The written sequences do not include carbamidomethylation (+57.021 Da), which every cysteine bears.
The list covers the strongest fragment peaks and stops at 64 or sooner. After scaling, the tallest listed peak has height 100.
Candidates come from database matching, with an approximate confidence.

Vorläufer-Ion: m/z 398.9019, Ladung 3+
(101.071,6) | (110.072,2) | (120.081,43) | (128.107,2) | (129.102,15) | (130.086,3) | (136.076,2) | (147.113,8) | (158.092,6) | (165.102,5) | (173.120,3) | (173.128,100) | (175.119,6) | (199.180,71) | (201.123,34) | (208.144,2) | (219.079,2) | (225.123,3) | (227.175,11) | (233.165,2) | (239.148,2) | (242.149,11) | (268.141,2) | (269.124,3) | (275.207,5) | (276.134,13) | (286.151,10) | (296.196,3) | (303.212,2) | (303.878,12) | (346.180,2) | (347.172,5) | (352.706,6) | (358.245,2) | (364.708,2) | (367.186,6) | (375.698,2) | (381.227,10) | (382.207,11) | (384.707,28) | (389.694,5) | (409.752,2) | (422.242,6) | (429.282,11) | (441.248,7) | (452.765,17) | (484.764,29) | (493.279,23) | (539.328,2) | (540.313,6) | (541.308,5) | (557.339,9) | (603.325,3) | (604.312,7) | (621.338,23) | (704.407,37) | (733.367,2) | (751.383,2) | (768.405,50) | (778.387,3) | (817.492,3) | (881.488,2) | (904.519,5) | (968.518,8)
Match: LISLFQAM[+15.9949]KK
Estimated confidence: 99%
Modified residues: oxidation on M8
Calculated mass: 1193.6842 Da
Mass error: -0.3 ppm
Observed mass: 1193.684 Da
Order taken from the database: none
Peaks accounted for: 101.071 = imm. Q | 120.081 = imm. F | 129.102 = y1-H2O | 130.086 = y1-NH3 | 147.113 = y1 | 173.128 = internal IS-CO | 199.180 = a2 | 201.123 = internal IS | 219.079 = internal AM[+15.9949] | 227.175 = b2 | 275.207 = y2 | 276.134 = internal FQ | 296.196 = b3-H2O | 347.172 = internal FQA | 352.706 = y6-CH4SO++ | 358.245 = y3-CH4SO | 384.707 = y6++ | 422.242 = y3 | 429.282 = y4-CH4SO | 441.248 = y7++ | 452.765 = y8-CH4SO++ | 484.764 = y8++ | 493.279 = y4 | 541.308 = y9++ | 557.339 = y5-CH4SO | 604.312 = y5-NH3 | 621.338 = y5 | 704.407 = y6-CH4SO | 751.383 = y6-NH3 | 768.405 = y6 | 817.492 = y7-CH4SO | 881.488 = y7 | 904.519 = y8-CH4SO | 968.518 = y8

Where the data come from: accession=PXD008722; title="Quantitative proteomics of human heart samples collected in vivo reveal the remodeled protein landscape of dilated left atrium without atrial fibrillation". This one is from Homo sapiens. The sample: material: right atrium biopsy; clinical group: mitral valve regurgitation; fraction: 8. Protease: trypsin. Recorded with HCD fragmentation (instrument: Q Exactive).